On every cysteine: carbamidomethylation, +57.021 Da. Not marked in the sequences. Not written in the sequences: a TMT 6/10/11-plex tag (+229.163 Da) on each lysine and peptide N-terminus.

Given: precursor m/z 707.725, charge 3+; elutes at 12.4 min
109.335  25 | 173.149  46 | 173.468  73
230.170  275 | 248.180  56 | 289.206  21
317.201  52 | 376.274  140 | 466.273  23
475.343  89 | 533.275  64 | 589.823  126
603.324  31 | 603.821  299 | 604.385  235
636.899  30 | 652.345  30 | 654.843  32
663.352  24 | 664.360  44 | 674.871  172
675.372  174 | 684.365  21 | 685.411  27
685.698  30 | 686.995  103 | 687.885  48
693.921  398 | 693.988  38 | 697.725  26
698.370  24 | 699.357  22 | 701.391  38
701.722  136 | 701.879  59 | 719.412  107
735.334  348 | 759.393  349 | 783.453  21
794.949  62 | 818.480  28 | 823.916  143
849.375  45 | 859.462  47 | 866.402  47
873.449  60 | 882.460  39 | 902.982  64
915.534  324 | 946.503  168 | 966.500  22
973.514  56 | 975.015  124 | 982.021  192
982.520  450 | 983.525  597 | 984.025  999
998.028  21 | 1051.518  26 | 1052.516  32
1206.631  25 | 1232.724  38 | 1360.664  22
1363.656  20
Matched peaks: 230.170 (tag ion), 289.206 (a1), 317.201 (b1), 376.274 (y1), 475.343 (y2), 533.275 (b3), 603.821 (b7²⁺), 604.385 (y3), 636.899 (y7²⁺), 652.345 (b8²⁺), 685.411 (y8-NH3²⁺), 693.921 (y8²⁺), 701.722 (precursor-H2O³⁺), 701.879 (b9²⁺), 719.412 (y4), 735.334 (b5), 759.393 (b10²⁺), 794.949 (y10²⁺), 818.480 (y5), 823.916 (b11²⁺), 849.375 (b6), 859.462 (y11²⁺), 873.449 (b12²⁺), 902.982 (y12²⁺), 915.534 (y6), 1206.631 (b7)
Putative peptide: SSESDNKPVDEVK
P(correct): 0.99
Calculated monoisotopic mass: 2120.1570 Da; Organism: Chaetomium thermophilum; Residues whose order the peaks leave open: S4-D5

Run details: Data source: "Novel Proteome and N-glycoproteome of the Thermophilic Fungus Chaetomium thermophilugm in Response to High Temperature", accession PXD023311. The specimen is from Thermochaetoides thermophila. Proteins were cut into peptides with trypsin. Tandem mass spectra were obtained on Q Exactive Plus by means of HCD fragmentation.